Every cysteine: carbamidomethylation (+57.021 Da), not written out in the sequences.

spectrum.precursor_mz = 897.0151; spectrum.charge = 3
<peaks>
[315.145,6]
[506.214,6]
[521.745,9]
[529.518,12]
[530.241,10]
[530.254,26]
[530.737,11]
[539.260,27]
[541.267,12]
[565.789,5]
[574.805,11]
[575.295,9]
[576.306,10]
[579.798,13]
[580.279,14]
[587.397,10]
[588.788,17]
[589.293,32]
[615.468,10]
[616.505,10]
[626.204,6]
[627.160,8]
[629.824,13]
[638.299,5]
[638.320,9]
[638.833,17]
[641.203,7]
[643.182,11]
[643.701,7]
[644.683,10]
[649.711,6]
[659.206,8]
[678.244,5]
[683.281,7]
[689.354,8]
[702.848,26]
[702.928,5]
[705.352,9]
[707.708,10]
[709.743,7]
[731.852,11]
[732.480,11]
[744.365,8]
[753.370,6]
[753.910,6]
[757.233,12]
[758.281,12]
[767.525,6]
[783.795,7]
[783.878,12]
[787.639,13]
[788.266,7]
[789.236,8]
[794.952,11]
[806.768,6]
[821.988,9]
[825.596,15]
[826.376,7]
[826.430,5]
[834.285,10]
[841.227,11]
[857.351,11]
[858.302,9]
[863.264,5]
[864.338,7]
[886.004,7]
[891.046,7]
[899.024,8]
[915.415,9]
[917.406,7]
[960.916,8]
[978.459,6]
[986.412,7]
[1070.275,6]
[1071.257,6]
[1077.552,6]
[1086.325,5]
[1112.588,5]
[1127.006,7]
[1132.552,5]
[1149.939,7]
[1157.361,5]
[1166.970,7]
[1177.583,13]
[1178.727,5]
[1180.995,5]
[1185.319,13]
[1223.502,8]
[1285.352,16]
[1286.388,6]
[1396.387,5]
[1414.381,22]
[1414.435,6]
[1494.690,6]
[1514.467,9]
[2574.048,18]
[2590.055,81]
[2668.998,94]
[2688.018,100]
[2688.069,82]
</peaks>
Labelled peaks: 506.214 is y4+, 1070.275 is y8+, 1285.352 is y10+, 643.182 is y10++, 1414.381 is y11+, 707.708 is y11++, 757.233 is y12++, 806.768 is y13++, 539.260 is b9++, 588.788 is b10++, 638.320 is b11++, 702.848 is b12++, 753.370 is b13++, 1149.939 is b19++, 1086.325 is y9-H3PO4+, 1396.387 is y11-H2O+, 530.254 is b9-H2O++, 530.737 is b9-NH3++, 580.279 is b10-NH3++, 629.824 is b11-NH3++, 744.365 is b13-H2O++
Interpretation: RNNVTNYNTVVETNS[Phospho]DS[Phospho]DDEDK, probability 0.85
Modifications: phosphorylation on S15 and phosphorylation on S17
Elemental formula: C100H159N31O52P2
Mass error: +0.3 ppm
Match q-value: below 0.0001
Observed mass: 2688.023 Da

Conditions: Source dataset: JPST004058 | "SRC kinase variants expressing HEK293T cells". Sample organism: Homo sapiens. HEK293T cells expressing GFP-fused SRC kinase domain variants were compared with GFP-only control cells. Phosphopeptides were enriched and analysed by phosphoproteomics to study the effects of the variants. Experimental condition: strain: HEK293T; material: cell lysate; extract: TiO2 phosphopeptide enrichment. Protease used: trypsin.